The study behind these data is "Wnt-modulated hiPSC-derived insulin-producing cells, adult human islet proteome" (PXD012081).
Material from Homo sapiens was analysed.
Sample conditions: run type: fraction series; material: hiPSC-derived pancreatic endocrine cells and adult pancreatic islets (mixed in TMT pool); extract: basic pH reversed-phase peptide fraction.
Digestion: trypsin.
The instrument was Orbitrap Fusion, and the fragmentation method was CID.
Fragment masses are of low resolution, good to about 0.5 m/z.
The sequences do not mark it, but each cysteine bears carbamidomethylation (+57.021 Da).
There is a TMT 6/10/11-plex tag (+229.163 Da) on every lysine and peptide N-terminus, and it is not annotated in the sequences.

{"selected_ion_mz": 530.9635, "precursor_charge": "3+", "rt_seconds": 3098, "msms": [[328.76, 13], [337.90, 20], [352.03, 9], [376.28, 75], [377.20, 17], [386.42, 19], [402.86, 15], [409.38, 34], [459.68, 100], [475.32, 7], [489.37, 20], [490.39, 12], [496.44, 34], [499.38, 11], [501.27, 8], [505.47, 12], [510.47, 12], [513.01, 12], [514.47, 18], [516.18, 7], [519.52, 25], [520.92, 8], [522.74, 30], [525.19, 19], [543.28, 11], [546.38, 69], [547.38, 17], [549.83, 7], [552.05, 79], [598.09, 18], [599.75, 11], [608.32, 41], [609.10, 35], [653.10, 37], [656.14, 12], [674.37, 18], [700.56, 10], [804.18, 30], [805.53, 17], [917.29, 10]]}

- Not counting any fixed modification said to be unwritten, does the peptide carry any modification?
  None to report.

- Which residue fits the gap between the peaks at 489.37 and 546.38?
  A difference of 57.01 is observed; it matches glycine (G), residue mass 57.02.

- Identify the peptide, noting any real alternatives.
  SEDQDLQGLK (99%)

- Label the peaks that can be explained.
  y4(2+) 337.90
y1 376.28
y1 iso1 377.20
b5(2+) 402.86
b6(2+) 459.68
y2 489.37
b7-H2O(2+) 514.47
y7(2+) 516.18
precursor-H2O(3+) 525.19
y3 546.38
y3 iso1 547.38
b8(2+) 552.05
b9(2+) 608.32
y4 674.37
b6 917.29

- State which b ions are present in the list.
  b5, b6, b8 and b9.

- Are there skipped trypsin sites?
  Zero.

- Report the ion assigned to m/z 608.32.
  m/z 608.32 = b9(2+); the first 9 residues (SEDQDLQGL), charge 2+.